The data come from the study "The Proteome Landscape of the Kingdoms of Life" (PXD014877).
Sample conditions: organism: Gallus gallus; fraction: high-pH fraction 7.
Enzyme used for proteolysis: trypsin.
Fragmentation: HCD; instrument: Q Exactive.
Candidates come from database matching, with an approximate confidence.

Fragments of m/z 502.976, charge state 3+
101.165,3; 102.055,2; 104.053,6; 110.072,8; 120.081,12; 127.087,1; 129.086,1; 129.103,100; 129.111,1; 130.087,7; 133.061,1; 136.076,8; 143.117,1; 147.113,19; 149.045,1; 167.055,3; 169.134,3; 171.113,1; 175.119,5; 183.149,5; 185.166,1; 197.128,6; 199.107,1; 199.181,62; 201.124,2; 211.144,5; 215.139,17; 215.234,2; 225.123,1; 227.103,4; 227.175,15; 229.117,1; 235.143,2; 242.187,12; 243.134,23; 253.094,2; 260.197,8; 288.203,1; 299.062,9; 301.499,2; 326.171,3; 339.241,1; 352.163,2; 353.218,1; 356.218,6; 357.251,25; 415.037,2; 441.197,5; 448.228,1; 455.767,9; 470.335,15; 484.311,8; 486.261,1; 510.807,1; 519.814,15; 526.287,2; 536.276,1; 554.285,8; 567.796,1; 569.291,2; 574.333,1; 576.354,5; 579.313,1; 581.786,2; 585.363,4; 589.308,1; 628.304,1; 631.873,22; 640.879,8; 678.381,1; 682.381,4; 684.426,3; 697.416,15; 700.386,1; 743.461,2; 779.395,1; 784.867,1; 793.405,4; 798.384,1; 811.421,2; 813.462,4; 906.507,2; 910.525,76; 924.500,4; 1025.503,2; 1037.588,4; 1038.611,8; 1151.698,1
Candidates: {"LLEIKPEVDLPLK": "99%"}
Chemical formula: C71H123N15O20
Matched intensity: 81%
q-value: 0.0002
Neutral mass: 1505.906 Da
Order not shown by the fragments: none
Matched peaks: 147.113 -> y1, 260.197 -> y2, 357.251 -> y3, 470.335 -> y4, 585.363 -> y5, 684.426 -> y6, 813.462 -> y7, 910.525 -> y8, 455.767 -> y8++, 1038.611 -> y9, 519.814 -> y9++, 1151.698 -> y10, 576.354 -> y10++, 640.879 -> y11++, 697.416 -> y12++, 227.175 -> b2, 356.218 -> b3, 1037.588 -> b9, 129.103 -> y1-H2O, 130.087 -> y1-NH3, 242.187 -> y2-H2O, 339.241 -> y3-H2O, 510.807 -> y9-H2O++, 631.873 -> y11-H2O++, 199.181 -> a2, 183.149 -> internal LP-CO, 199.107 -> internal PE-CO, 201.124 -> internal EV-CO, 211.144 -> internal LP, 215.139 -> internal LE-CO, 225.123 -> internal LE-H2O, 227.103 -> internal PE, 229.117 -> internal EV, 243.134 -> internal LE, 326.171 -> internal PEV, 441.197 -> internal PEVD, 484.311 -> internal LEIK, 554.285 -> internal PEVDL, 102.055 -> imm(E)